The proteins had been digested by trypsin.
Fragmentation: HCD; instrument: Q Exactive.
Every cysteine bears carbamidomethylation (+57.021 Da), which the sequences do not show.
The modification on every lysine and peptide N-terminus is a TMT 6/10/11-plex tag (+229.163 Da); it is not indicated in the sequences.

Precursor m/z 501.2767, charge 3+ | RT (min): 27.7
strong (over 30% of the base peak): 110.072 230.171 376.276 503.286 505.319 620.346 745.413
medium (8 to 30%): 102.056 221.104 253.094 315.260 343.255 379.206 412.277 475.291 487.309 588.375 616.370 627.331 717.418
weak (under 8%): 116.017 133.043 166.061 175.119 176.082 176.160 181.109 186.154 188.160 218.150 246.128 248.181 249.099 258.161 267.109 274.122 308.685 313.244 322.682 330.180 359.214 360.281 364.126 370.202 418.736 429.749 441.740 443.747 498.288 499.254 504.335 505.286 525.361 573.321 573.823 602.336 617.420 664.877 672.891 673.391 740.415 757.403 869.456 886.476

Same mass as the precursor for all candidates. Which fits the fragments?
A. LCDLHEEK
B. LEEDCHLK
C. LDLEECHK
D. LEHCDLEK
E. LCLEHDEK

(E)

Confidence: 0.99
Explained peaks:
102.056  E immonium
110.072  H immonium
133.043  C(cam) immonium
230.171  intact tag
246.128  internal-CL-CO
249.099  internal-EH-H2O
253.094  internal-HD
267.109  internal-EH
274.122  internal-CL
315.260  a1+
343.255  b1+
370.202  y4-H2O++
376.276  y1+
379.206  y4++
441.740  b5++
475.291  a2+
487.309  y2-H2O+
499.254  b6++
503.286  b2+
505.319  y2+
588.375  a3+
602.336  y3-H2O+
616.370  b3+
620.346  y3+
717.418  a4+
745.413  b4+
757.403  y4+